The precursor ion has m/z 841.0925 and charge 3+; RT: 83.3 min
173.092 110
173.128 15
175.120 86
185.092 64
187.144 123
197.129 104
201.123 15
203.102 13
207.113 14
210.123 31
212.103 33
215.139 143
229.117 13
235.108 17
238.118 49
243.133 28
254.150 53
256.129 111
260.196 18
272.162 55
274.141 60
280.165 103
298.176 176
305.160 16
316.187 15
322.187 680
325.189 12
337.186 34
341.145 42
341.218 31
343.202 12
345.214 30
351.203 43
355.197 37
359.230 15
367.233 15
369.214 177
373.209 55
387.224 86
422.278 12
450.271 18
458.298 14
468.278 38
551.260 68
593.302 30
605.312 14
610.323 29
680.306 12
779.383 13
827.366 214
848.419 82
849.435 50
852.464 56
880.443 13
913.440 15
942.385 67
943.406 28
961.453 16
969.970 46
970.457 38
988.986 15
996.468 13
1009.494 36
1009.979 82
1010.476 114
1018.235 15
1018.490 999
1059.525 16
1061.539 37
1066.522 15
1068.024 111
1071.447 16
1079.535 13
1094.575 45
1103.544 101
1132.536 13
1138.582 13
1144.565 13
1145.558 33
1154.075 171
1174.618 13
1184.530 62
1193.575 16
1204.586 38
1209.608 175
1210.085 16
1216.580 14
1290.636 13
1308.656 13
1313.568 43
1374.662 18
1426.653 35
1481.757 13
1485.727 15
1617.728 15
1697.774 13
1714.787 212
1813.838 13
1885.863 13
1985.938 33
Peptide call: LTTAVPNELRIELEDFENDFR (0.99)
Modified residues: none
Theoretical neutral mass: 2520.2496 Da
Cleavages seen: 17 of 20
Species: Dreissena polymorpha
Measured neutral mass: 2520.256 Da
Order taken from the database: N7-E8, L9-R10, N18-D19
Fragment ions: {"int TA": 173.092, "y1+": 175.120, "int TT-H2O": 185.092, "a2+": 187.144, "b2-H2O+": 197.129, "int TT": 203.102, "int PN": 212.103, "b2+": 215.139, "int EL": 243.133, "int TAV-H2O": 254.150, "int TTA-H2O": 256.129, "int TAV": 272.162, "int TTA": 274.141, "b3-H2O+": 298.176, "y2-NH3+": 305.160, "b3+": 316.187, "y2+": 322.187, "int PNE": 341.145, "a4+": 359.230, "b4-H2O+": 369.214, "int TTAV": 373.209, "b4+": 387.224, "b5-H2O+": 468.278, "y4+": 551.260, "y5+": 680.306, "y6+": 827.366, "y13++": 848.419, "y7+": 942.385, "y15-NH3++": 961.453, "y15++": 969.970, "y16-H2O++": 1009.494, "y16-NH3++": 1009.979, "y16-NH3++ isotope": 1010.476, "y16++": 1018.490, "y17-NH3++": 1059.525, "y17++": 1068.024, "y8+": 1071.447, "y18++": 1103.544, "y19-NH3++": 1145.558, "y19++": 1154.075, "y9+": 1184.530, "y20++": 1204.586, "y10+": 1313.568, "y11+": 1426.653}

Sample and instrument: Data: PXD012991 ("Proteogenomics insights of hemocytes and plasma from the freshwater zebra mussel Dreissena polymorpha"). Organism: Dreissena polymorpha. The proteins underwent trypsin digestion. MS/MS acquired on Q Exactive.